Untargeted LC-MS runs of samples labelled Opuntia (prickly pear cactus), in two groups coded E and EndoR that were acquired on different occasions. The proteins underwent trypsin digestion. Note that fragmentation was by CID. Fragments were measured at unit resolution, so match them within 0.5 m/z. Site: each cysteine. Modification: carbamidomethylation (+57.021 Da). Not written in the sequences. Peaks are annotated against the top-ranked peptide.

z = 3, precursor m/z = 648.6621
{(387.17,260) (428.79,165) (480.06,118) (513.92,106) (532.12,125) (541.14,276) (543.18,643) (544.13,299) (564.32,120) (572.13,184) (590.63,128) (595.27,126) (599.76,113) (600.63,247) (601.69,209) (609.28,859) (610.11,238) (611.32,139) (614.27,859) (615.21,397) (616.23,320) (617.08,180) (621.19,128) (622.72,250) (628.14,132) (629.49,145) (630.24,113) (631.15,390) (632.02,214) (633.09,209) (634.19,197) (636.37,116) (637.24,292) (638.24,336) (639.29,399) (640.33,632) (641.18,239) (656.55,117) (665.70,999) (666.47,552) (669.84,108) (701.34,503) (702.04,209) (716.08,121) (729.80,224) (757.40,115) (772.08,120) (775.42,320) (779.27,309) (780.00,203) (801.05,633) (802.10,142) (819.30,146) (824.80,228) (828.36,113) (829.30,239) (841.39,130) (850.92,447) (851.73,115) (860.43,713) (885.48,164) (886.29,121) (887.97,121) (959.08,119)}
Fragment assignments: 387.17 is y3, 543.18 is y5, 614.27 is y6, 841.39 is y8, 564.32 is y12++, 850.92 is y17++, 716.08 is b7, 480.06 is b10++, 609.28 is b13++, 665.70 is b14++, 701.34 is b15++, 729.80 is b16++, 779.27 is b17++, 885.48 is b19++, 544.13 is y5 isotope, 615.21 is y6 isotope
Peptide: ADGDEEVTAAGSNIAGVVLR - 99%
Formula: C80H134N24O32; Error: +2.5 ppm; Explained intensity: 37%; Bond coverage: 11 of 19; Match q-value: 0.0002; Precursor neutral mass: 1942.964 Da